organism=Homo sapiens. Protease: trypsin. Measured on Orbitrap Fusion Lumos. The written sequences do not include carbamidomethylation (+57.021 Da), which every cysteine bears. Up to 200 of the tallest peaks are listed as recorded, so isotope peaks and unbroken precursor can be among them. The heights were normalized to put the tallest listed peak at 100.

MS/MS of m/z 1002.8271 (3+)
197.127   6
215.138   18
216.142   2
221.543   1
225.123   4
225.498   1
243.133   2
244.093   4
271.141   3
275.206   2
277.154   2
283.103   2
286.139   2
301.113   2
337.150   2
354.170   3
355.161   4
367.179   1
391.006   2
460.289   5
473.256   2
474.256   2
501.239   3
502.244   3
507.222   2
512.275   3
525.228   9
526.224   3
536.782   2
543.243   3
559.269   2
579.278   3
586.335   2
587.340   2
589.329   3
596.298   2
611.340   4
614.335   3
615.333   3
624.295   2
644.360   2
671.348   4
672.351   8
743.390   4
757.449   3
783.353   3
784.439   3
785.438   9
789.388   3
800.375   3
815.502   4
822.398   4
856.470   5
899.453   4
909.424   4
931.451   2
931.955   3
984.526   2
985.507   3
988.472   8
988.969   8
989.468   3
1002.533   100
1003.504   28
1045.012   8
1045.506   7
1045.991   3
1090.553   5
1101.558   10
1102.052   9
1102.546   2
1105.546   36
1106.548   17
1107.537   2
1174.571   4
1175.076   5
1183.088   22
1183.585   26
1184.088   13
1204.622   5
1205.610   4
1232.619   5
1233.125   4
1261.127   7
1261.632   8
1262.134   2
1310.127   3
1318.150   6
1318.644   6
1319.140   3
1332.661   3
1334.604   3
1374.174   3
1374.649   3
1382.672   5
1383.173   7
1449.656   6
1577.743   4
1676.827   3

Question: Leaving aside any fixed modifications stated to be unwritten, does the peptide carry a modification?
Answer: No reportable modification.

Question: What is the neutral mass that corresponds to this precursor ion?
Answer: The m/z less the proton mass (1.00728), all multiplied by 3, is 3005.459 Da.

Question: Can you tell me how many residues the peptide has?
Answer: 26 amino acid residues.

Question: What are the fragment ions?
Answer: 275.206 y2, 460.289 y4, 589.329 y5, 815.502 y7, 1090.553 y9, 1449.656 y12, 1577.743 y13, 1676.827 y14, 931.451 y16 2+, 988.472 y17 2+, 1045.012 y18 2+, 1101.558 y19 2+, 1183.088 y20 2+, 1232.619 y21 2+, 1261.127 y22 2+, 1318.150 y23 2+, 1382.672 y24 2+, 243.133 b2, 543.243 b5, 536.782 y9-H2O 2+, 1174.571 y20-NH3 2+, 1374.174 y24-NH3 2+, 225.123 b2-H2O, 354.170 b3-H2O, 525.228 b5-H2O, 624.295 b6-H2O, 215.138 a2, 244.093 internal-EN, 271.141 internal-NGV, 277.154 internal-YL, 283.103 internal-ENG-H2O, 301.113 internal-ENG, 216.142 a2 iso1, 931.955 y16 2+ iso1, 988.969 y17 2+ iso1, 989.468 y17 2+ iso2, 1045.506 y18 2+ iso1, 1102.052 y19 2+ iso1, 1102.546 y19 2+ iso2, 1175.076 y20-NH3 2+ iso1, 1183.585 y20 2+ iso1, 1184.088 y20 2+ iso2, 1233.125 y21 2+ iso1, 1261.632 y22 2+ iso1, 1262.134 y22 2+ iso2, 1318.644 y23 2+ iso1, 1319.140 y23 2+ iso2, 1383.173 y24 2+ iso1

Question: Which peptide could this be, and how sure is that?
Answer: EIENGVYLINGQVKDEDCDLLEGQKK
Reliability: very strong, 99%

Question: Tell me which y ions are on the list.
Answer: y2, y4, y5, y7, y9, y12, y13, y14, y16, y17, y18, y19, y20, y21, y22, y23 and y24.

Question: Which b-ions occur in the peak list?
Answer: b2 and b5.

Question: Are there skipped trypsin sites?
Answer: The peptide has 2, after K14 and K25.

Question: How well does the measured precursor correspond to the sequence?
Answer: We calculate m/z 1002.8290, so the error is -1.9 ppm.